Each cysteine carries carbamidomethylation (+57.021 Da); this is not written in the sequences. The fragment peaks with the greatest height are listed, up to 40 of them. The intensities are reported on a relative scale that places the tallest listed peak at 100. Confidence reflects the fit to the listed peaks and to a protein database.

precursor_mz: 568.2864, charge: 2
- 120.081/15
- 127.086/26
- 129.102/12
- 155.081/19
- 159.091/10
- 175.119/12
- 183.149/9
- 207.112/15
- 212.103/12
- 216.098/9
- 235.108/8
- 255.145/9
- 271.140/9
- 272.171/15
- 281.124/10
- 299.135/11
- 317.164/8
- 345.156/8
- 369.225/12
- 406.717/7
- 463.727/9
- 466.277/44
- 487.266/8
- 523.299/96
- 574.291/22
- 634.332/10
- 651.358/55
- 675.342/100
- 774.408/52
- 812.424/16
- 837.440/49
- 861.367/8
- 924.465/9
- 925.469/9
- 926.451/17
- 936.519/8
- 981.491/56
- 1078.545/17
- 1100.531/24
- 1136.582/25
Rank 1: GPGSWQGPPPR, near certain, 99%
Modified residues: none; Calculated mass: 1134.5570 Da; Mass error: +1.1 ppm; Backbone bonds with an ion: 10 of 10; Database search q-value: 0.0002; Precursor neutral mass: 1134.558 Da
Ion assignments: 127.086 is a(2), 155.081 is b(2), 159.091 is immonium W, 175.119 is y(1), 212.103 is b(3), 255.145 is y(2)-NH3, 271.140 is a(4), 272.171 is y(2), 281.124 is b(4)-H2O, 299.135 is b(4), 369.225 is y(3), 466.277 is y(4), 523.299 is y(5), 634.332 is y(6)-NH3, 651.358 is y(6), 837.440 is y(7), 924.465 is y(8), 925.469 is y(8) iso1, 981.491 is y(9), 1078.545 is y(10)

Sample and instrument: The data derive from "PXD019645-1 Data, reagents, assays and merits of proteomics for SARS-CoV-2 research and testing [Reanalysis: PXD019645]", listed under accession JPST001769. Peptides were produced with trypsin as the protease. Which instrument? Orbitrap Fusion Lumos.